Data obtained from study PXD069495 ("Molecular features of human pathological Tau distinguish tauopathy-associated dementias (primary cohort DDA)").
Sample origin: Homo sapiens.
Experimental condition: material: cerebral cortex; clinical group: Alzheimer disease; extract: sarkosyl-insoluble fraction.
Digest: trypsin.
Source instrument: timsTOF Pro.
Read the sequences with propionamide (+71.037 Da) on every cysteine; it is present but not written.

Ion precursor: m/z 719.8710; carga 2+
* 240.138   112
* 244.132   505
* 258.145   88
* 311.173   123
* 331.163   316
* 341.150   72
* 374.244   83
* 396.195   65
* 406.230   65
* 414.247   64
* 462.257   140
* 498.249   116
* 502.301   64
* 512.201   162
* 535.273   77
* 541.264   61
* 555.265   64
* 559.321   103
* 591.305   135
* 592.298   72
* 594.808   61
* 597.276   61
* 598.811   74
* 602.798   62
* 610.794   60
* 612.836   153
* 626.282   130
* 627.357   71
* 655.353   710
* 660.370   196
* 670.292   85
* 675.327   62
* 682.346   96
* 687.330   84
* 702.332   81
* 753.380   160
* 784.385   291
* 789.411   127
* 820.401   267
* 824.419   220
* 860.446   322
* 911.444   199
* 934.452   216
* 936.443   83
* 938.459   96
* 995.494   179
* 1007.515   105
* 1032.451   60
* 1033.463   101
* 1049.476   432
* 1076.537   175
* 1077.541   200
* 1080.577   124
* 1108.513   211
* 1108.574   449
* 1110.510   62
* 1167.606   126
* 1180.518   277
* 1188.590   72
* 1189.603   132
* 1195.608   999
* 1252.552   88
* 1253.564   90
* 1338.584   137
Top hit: RVASGPSPGEGISPQ (confidence 99%)
Mods: none
Error: +4.3 ppm
Share of listed intensity explained: 40%
Order not shown by the fragments: R1-S4, G5-S7, G9-G11, P14-Q15
Fragment matches: 244.132 y2 | 331.163 y3 | 687.330 y7 | 784.385 y8 | 414.247 b4 | 655.353 b7 | 995.494 b11 | 498.249 b11++ | 1108.574 b12 | 1195.608 b13 | 627.357 a7 | 1080.577 a12 | 1167.606 a13 | 258.145 internal-VAS | 541.264 internal-PGEGIS